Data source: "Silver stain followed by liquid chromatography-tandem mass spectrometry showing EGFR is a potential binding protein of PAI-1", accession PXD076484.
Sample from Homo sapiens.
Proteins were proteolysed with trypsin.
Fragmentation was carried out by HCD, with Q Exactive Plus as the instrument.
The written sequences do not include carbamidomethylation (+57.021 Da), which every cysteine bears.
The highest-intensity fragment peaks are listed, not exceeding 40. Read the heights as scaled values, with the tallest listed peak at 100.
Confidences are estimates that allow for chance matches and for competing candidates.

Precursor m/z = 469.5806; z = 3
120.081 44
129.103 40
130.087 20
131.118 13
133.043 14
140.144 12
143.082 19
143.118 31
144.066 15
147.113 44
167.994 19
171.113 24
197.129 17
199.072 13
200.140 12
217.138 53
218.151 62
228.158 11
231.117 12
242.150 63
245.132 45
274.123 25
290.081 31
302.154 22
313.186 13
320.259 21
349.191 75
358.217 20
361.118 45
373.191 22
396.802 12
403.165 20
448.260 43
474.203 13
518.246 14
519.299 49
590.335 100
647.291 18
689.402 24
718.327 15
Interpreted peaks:
- 147.113: y1 +K
- 218.151: y2 +A
- 349.191: y3 +M
- 448.260: y4 +V
- 519.299: y5 +A
- 590.335: y6 +A
- 689.402: y7 +V
- 245.132: b2 +ML
- 358.217: b3 +L
- 518.246: b4 +C
- 647.291: b5 +E
- 718.327: b6 +A
- 129.103: y1-H2O
- 130.087: y1-NH3
- 200.140: y2-H2O
- 217.138: a2
- 143.082: int AA
- 143.118: int AV-CO
- 171.113: int AV
- 231.117: int VM
- 242.150: int AVA
- 274.123: int LC
- 290.081: int CE
- 302.154: int AVM
- 313.186: int AVAA
- 361.118: int CEA
- 373.191: int AAVM
- 403.165: int LCE
- 474.203: int LCEA
- 133.043: imm. C(cam)
Top candidate: MLLCEAVAAVMAK - 99%
Precursor mass error: +4.8 ppm; Share of listed intensity explained: 85%; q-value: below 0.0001; Measured neutral mass: 1405.720 Da; Order not shown by the fragments: M1-L2